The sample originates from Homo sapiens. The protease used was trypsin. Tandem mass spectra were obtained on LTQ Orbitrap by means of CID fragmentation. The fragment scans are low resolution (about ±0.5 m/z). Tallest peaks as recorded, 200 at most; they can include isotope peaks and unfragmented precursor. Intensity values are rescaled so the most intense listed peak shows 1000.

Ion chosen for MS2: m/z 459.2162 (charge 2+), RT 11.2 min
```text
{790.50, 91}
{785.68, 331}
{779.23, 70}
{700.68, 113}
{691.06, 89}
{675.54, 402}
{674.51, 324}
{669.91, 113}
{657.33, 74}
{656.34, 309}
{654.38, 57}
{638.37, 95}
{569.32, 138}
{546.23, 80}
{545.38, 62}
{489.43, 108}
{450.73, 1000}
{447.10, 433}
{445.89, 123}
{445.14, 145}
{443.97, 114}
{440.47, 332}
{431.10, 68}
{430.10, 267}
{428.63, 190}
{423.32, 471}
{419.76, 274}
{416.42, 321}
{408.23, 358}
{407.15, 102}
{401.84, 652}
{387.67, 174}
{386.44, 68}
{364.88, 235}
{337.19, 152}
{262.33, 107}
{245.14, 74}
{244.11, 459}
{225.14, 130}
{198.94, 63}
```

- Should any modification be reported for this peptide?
  None to report.

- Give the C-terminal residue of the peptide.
  Lysine, written K.

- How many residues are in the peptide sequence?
  8 amino acid residues.

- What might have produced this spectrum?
  DKEDGEPK
ID confidence: 0.99

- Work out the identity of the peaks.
  y(4) (430.10), y(6) (674.51), y(7)++ (401.84), b(7)++ (386.44), y(2) or b(2) (244.11), y(4) isotope (431.10)

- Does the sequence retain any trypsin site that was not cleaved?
  Cleavage did not occur after K2; the total is 1.

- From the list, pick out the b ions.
  b7.

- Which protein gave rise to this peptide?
  Coiled-coil domain-containing protein 12 (CCDC12, Q8WUD4), residues 33 to 40.

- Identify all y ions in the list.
  y4, y6 and y7.